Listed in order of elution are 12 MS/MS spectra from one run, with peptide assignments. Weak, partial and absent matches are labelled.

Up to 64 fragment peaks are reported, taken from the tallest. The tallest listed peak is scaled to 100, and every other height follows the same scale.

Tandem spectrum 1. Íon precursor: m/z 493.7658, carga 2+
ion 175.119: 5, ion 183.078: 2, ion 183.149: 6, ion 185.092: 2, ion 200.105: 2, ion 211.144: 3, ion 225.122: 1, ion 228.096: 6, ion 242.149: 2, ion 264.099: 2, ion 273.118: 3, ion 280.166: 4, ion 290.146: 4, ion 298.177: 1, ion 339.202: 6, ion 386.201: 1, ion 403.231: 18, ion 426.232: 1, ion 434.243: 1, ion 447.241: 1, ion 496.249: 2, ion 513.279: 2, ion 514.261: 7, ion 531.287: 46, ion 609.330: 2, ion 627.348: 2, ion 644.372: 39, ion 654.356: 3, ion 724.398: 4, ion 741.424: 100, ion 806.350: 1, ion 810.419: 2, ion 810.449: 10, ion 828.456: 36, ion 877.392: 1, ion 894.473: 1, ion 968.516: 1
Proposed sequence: GTSPLQIDR - confident
Stretches of unproven order: G1-T2
Peak annotations: 175.119 -> y(1) | 183.149 -> int(PL-CO) | 185.092 -> int(SP) | 211.144 -> int(PL) | 228.096 -> b(3)-H2O | 242.149 -> int(LQ) | 273.118 -> y(2)-NH3 | 280.166 -> int(SPL-H2O) | 290.146 -> y(2) | 298.177 -> int(SPL) | 339.202 -> int(PLQ) | 386.201 -> y(3)-NH3 | 403.231 -> y(3) | 426.232 -> int(SPLQ) | 513.279 -> y(4)-H2O | 514.261 -> y(4)-NH3 | 531.287 -> y(4) | 627.348 -> y(5)-NH3 | 644.372 -> y(5) | 724.398 -> y(6)-NH3 | 741.424 -> y(6) | 810.449 -> y(7)-H2O | 828.456 -> y(7)

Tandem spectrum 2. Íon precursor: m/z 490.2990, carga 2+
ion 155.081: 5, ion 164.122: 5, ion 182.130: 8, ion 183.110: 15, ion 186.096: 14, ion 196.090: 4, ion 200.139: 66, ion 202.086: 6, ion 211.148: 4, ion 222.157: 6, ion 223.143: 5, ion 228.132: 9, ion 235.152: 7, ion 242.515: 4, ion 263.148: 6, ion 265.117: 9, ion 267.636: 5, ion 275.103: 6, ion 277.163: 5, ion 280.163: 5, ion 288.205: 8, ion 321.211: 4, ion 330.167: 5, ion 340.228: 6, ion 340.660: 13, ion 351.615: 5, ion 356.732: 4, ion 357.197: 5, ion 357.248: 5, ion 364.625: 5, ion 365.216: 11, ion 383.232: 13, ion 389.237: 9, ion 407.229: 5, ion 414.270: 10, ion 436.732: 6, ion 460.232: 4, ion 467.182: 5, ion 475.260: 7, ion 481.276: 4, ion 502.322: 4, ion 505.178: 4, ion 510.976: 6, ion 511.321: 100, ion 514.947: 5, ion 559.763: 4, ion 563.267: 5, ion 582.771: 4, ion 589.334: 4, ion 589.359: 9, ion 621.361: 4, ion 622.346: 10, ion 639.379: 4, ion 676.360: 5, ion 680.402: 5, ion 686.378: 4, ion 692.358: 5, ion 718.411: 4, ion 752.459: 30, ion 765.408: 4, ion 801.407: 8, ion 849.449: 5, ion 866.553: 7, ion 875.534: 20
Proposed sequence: NIIQPGPIK - confident
Stretches of unproven order: N1-I2, P7-K9
Peak annotations: 155.081 -> int(PG) | 200.139 -> a(2) | 228.132 -> b(2) | 357.248 -> y(3) | 365.216 -> int(PGPI) | 414.270 -> y(4) | 511.321 -> y(5) | 622.346 -> y(6)-NH3 | 639.379 -> y(6) | 752.459 -> y(7)

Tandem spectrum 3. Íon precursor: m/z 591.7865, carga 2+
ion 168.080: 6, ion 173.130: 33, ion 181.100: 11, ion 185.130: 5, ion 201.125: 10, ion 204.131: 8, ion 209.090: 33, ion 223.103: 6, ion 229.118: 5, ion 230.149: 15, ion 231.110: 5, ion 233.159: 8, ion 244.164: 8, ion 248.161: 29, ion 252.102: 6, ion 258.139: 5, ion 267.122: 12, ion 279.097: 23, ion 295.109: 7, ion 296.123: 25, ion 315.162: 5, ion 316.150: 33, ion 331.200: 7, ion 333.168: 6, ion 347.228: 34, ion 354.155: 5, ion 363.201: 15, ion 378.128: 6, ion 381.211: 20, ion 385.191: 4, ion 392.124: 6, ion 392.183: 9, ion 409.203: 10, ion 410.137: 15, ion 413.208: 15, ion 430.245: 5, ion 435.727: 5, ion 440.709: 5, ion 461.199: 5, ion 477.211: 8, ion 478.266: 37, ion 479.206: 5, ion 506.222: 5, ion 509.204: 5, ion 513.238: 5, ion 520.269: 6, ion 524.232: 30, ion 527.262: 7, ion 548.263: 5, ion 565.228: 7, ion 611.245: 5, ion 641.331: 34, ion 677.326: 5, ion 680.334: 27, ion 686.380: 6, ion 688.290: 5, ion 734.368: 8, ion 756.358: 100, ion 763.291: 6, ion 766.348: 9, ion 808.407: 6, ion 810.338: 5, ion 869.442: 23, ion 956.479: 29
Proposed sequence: EPSLDYMVTK - confident
Stretches of unproven order: T9-K10
Peak annotations: 173.130 -> int(SL-CO) | 201.125 -> int(SL) | 209.090 -> b(2)-H2O | 229.118 -> int(LD) | 230.149 -> y(2)-H2O | 248.161 -> y(2) | 279.097 -> int(DY) | 295.109 -> int(YM) | 296.123 -> b(3)-H2O | 316.150 -> int(SLD) | 347.228 -> y(3) | 392.183 -> int(LDY) | 409.203 -> b(4)-H2O | 410.137 -> int(DYM) | 478.266 -> y(4) | 509.204 -> int(DYMV) | 524.232 -> b(5)-H2O | 527.262 -> y(9)^2 | 641.331 -> y(5) | 756.358 -> y(6) | 869.442 -> y(7) | 956.479 -> y(8)

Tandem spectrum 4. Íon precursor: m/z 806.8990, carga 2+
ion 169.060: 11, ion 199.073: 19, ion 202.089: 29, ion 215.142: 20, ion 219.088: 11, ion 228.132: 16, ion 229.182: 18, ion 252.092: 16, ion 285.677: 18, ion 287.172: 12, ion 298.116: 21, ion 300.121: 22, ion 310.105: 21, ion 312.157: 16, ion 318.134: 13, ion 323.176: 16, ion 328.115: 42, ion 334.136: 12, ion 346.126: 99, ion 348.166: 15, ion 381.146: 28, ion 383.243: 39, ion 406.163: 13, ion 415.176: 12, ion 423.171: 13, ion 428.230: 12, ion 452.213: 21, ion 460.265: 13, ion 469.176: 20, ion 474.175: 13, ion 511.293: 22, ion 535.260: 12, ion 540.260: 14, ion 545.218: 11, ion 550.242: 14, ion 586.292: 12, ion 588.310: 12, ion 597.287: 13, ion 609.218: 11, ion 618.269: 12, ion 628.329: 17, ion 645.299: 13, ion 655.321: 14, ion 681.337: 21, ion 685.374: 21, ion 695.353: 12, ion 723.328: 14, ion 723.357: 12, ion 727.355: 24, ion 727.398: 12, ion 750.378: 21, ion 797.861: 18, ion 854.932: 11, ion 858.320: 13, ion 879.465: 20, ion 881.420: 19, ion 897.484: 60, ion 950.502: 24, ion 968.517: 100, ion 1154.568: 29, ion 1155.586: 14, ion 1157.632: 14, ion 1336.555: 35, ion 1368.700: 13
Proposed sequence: EDTLWAGLTDQHVK - tentative
Peak annotations: 318.134 -> a(3) | 328.115 -> b(3)-H2O | 346.126 -> b(3) | 383.243 -> y(3) | 428.230 -> int(LWAG) | 511.293 -> y(4) | 645.299 -> b(5) | 879.465 -> y(8)-H2O | 897.484 -> y(8) | 950.502 -> y(9)-H2O | 968.517 -> y(9) | 1368.700 -> y(12)

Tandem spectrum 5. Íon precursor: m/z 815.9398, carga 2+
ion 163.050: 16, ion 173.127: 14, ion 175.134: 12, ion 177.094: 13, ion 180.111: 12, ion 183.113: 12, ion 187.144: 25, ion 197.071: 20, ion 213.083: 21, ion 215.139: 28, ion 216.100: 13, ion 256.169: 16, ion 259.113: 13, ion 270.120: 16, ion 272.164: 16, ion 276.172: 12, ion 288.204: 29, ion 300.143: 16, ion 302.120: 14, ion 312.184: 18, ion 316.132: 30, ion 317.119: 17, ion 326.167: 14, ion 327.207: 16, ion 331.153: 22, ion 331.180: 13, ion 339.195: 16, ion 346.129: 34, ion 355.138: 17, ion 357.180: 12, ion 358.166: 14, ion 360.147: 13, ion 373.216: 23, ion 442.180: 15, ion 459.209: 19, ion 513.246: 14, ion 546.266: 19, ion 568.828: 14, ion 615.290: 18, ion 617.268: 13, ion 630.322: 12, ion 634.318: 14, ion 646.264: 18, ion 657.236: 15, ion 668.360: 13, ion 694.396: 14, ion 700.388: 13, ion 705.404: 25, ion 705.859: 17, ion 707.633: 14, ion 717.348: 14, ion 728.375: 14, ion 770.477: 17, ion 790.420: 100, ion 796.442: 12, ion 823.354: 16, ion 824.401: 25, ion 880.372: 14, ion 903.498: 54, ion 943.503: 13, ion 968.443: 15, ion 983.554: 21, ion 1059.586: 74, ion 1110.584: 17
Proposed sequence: ITDELGVLGVAGPYAR - fairly confident
Stretches of unproven order: I1-T2, D3-E4, G6-V7, G9-V10, A11-R16
Peak annotations: 187.144 -> a(2) | 215.139 -> b(2) | 459.209 -> b(4) | 546.266 -> y(5)-NH3 | 634.318 -> y(6) | 728.375 -> b(7) | 790.420 -> y(8) | 903.498 -> y(9) | 1059.586 -> y(11)

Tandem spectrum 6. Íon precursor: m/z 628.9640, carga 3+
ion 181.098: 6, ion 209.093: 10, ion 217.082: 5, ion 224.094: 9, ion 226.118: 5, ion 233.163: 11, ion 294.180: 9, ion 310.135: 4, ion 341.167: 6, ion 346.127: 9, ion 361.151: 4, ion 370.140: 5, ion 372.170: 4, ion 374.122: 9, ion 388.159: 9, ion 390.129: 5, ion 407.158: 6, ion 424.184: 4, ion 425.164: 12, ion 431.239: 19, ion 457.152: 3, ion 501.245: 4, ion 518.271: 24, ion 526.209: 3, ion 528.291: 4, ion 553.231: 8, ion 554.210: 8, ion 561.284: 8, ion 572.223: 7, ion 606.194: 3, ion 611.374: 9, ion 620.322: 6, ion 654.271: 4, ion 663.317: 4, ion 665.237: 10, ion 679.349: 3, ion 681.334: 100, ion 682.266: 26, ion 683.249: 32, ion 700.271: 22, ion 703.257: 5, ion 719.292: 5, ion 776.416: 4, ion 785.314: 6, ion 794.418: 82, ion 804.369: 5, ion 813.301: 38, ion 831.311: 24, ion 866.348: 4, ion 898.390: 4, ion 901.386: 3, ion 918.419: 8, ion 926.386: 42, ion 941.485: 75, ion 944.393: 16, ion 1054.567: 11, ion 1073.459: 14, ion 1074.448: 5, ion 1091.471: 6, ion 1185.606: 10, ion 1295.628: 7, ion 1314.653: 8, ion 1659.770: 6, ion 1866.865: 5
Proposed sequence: QPTDEEMLFIYSHFK - confident
Stretches of unproven order: Q1-P2, T3-E5, F14-K15
Peak annotations: 209.093 -> b(2)-NH3 | 217.082 -> int(TD) | 226.118 -> b(2) | 294.180 -> y(2) | 310.135 -> b(3)-NH3 | 341.167 -> y(5)^2 | 388.159 -> int(YSH) | 390.129 -> int(EEM) | 424.184 -> b(4)-H2O | 425.164 -> b(4)-NH3 | 431.239 -> y(3) | 501.245 -> y(4)-NH3 | 518.271 -> y(4) | 554.210 -> b(5)-NH3 | 663.317 -> y(5)-H2O | 681.334 -> y(5) | 682.266 -> b(6)-H2O | 683.249 -> b(6)-NH3 | 700.271 -> b(6) | 703.257 -> int(PTDEEM) | 794.418 -> y(6) | 813.301 -> b(7)-H2O | 831.311 -> b(7) | 926.386 -> b(8)-H2O | 941.485 -> y(7) | 944.393 -> b(8) | 1054.567 -> y(8) | 1073.459 -> b(9)-H2O | 1074.448 -> b(9)-NH3 | 1091.471 -> b(9) | 1185.606 -> y(9) | 1314.653 -> y(10) | 1659.770 -> y(13)

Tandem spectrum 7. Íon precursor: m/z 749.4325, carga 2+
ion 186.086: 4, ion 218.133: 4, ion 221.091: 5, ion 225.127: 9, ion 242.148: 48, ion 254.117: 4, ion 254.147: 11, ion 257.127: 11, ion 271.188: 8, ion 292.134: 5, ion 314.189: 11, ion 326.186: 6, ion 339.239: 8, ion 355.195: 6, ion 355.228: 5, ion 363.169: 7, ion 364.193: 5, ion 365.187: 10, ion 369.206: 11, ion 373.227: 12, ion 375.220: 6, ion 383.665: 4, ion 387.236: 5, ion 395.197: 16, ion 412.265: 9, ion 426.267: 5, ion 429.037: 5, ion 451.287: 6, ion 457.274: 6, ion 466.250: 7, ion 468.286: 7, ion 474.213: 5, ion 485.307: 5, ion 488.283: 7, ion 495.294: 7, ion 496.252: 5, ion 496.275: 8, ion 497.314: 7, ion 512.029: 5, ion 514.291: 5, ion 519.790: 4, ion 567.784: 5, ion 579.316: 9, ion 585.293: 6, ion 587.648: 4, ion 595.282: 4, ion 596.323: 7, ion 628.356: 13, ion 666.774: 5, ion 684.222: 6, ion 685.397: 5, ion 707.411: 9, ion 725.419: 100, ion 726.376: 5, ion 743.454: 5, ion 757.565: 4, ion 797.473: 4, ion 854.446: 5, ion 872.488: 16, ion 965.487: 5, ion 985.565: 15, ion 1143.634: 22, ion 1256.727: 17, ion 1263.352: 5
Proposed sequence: LQLGTLFPPAEALK - fairly confident
Stretches of unproven order: L1-Q2, G4-T5, P9-K14
Peak annotations: 225.127 -> b(2)-NH3 | 242.148 -> b(2) | 355.228 -> b(3) | 495.294 -> b(5)-H2O | 496.275 -> b(5)-NH3 | 514.291 -> y(5)-NH3 | 628.356 -> y(6) | 707.411 -> y(7)-H2O | 725.419 -> y(7) | 872.488 -> y(8) | 985.565 -> y(9) | 1143.634 -> y(11) | 1256.727 -> y(12)

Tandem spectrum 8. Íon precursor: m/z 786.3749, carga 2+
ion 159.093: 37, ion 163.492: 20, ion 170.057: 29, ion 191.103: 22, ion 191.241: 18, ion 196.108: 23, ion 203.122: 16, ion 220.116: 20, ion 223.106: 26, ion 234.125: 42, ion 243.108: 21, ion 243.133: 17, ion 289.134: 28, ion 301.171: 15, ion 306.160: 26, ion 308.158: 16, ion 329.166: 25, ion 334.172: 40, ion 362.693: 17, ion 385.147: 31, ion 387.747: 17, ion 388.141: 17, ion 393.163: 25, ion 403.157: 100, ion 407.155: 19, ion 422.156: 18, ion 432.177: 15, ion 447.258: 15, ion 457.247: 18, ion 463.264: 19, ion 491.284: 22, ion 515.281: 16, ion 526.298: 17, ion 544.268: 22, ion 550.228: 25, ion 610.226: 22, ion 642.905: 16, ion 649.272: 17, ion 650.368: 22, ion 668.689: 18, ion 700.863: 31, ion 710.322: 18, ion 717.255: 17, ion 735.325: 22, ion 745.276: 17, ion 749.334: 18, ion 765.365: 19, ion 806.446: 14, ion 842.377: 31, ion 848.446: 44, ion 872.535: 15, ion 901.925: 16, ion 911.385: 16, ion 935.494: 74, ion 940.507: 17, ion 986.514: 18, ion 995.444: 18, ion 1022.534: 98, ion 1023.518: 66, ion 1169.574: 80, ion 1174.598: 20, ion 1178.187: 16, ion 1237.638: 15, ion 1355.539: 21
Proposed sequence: SEWFSSGFLNLER - leaning
Peak annotations: 159.093 -> Imm-W | 385.147 -> b(3)-H2O | 403.157 -> b(3) | 550.228 -> b(4) | 848.446 -> y(7) | 935.494 -> y(8) | 1022.534 -> y(9) | 1169.574 -> y(10)

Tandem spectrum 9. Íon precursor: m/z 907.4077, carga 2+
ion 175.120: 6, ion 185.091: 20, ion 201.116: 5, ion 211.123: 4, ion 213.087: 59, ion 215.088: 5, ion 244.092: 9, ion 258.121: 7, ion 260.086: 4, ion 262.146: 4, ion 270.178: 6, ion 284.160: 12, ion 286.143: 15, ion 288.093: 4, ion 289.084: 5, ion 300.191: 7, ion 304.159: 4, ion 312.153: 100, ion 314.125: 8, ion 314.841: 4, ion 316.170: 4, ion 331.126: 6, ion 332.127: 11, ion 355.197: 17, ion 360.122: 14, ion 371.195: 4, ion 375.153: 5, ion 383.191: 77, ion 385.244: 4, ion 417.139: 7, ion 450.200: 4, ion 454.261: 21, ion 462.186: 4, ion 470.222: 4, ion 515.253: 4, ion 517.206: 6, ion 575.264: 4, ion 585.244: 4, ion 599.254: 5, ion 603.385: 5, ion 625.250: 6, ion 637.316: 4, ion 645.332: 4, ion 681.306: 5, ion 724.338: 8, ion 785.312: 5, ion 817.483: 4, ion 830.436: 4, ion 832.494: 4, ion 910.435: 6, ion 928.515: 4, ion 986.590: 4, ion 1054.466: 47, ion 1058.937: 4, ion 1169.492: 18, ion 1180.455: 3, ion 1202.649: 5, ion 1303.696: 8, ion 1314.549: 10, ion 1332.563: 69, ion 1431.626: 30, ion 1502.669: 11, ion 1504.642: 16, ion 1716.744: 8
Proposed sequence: PDVAVYDGSWSEWFR - confident
Stretches of unproven order: G8-S9, E12-F14
Peak annotations: 175.120 -> y(1) | 185.091 -> a(2) | 213.087 -> b(2) | 260.086 -> int(DGS) | 270.178 -> int(VAV) | 284.160 -> a(3) | 312.153 -> b(3) | 355.197 -> a(4) | 383.191 -> b(4) | 585.244 -> y(9)^2 | 637.316 -> y(4) | 645.332 -> b(6) | 724.338 -> y(5) | 910.435 -> y(6) | 1054.466 -> y(8) | 1169.492 -> y(9) | 1314.549 -> y(10)-H2O | 1332.563 -> y(10) | 1431.626 -> y(11) | 1502.669 -> y(12) | 1716.744 -> y(14)

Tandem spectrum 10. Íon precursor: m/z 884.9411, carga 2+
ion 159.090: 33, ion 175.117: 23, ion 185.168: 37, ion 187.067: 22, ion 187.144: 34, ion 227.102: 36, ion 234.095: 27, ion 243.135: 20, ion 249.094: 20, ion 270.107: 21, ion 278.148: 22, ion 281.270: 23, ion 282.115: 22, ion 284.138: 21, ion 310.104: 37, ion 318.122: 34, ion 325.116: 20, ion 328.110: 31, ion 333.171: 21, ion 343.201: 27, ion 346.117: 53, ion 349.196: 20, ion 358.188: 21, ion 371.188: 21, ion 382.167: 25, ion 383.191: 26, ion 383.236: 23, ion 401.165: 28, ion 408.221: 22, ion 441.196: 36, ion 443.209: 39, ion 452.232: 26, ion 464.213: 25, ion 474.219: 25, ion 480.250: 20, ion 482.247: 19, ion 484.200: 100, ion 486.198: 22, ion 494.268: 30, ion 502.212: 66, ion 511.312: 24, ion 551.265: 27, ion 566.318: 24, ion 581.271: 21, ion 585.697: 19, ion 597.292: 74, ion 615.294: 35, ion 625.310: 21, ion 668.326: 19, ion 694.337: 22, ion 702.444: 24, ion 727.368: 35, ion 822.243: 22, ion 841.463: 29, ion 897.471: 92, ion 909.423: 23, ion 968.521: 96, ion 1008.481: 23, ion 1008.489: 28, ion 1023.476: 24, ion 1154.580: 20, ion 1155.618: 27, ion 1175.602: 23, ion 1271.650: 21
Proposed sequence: (carb)-LEDTLWAGLTDQHVK - fairly confident
Stretches of unproven order: L1-D3, G8-L9, T10-Q12, H13-K15
Peak annotations: 159.090 -> Imm-W | 383.236 -> y(3) | 401.165 -> b(3) | 474.219 -> a(4) | 484.200 -> b(4)-H2O | 494.268 -> y(4)-NH3 | 502.212 -> b(4) | 597.292 -> b(5)-H2O | 615.294 -> b(5) | 727.368 -> y(6) | 897.471 -> y(8) | 968.521 -> y(9) | 1154.580 -> y(10)

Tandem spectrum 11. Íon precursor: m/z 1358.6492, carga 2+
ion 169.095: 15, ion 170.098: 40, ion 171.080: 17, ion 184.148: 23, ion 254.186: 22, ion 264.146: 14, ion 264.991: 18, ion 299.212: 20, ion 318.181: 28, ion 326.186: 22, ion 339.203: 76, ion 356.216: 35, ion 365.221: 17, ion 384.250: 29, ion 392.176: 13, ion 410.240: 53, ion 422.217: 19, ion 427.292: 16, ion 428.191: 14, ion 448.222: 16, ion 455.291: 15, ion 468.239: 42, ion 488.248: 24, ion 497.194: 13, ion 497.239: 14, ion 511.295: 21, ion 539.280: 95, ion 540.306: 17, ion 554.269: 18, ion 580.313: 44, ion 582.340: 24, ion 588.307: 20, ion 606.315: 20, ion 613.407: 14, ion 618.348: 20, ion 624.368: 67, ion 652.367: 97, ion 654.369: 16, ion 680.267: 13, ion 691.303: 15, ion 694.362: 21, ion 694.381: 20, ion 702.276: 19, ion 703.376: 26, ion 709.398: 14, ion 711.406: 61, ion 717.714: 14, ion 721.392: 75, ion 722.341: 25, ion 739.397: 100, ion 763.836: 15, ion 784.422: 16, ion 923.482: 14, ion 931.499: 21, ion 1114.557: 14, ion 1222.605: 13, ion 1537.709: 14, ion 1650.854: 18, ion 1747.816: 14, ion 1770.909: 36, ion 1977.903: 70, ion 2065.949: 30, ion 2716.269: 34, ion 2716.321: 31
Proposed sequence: APLQELSPSEEEALRLDFSNN(deam)GWL - leaning; else APLQELSPSEEEALRLDFSN(deam)NGWL - doubtful
Too few site-determining ions to place the modification firmly.
Peak annotations (top candidate): 169.095 -> b(2) | 254.186 -> a(3) | 318.181 -> y(2) | 339.203 -> int(PLQ) | 410.240 -> b(4) | 539.280 -> b(5) | 624.368 -> a(6) | 652.367 -> b(6) | 691.303 -> y(6) | 711.406 -> a(7) | 721.392 -> b(7)-H2O | 739.397 -> b(7) | 923.482 -> b(9) | 1977.903 -> y(17) | 2716.321 -> prec

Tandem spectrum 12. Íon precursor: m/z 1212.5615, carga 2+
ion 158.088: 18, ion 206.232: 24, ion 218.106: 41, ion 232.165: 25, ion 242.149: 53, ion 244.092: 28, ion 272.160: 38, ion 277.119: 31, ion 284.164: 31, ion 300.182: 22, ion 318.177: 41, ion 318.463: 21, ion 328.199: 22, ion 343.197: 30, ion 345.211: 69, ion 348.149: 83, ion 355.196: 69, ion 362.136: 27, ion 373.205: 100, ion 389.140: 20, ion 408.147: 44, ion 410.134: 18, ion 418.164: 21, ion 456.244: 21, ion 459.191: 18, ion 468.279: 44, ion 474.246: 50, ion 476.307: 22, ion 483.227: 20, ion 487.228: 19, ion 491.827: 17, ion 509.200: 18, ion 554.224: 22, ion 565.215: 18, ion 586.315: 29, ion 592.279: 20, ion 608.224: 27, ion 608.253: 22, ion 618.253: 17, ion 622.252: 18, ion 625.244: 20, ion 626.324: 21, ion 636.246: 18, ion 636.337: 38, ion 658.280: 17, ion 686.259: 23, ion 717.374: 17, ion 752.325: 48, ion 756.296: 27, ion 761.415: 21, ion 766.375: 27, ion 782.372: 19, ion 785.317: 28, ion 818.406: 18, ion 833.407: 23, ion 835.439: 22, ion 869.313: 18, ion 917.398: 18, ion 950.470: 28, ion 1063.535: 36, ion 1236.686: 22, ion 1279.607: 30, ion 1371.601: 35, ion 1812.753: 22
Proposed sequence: AFEYNMQIFSELDQAGSMLTK isolated at M+1 - fairly confident
Stretches of unproven order: A1-E3, Y4-M6, Q7-F9, S10-E11, Q14-A15, G16-K21
Peak annotations: 348.149 -> b(3) | 608.224 -> b(5)-NH3 | 636.337 -> y(6) | 756.296 -> b(6) | 818.406 -> y(8)-NH3 | 835.439 -> y(8) | 950.470 -> y(9) | 1063.535 -> y(10) | 1279.607 -> y(12)

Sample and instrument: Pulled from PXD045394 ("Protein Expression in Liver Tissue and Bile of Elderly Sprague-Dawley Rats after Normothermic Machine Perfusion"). Sampled organism(s): Rattus norvegicus. The study asks how donor age affects liver graft quality during normothermic ex vivo machine perfusion. Livers from 3- and 12-month-old rats were either perfused for 6 hours at 37 °C or kept in static cold storage as reference (6 per group). Liver tissue and bile after perfusion were analysed by label-free proteomics. The sample: strain: Sprague-Dawley; material: liver tissue. The peptides come from proteins digested with trypsin. Measurements were performed with impact II as the instrument.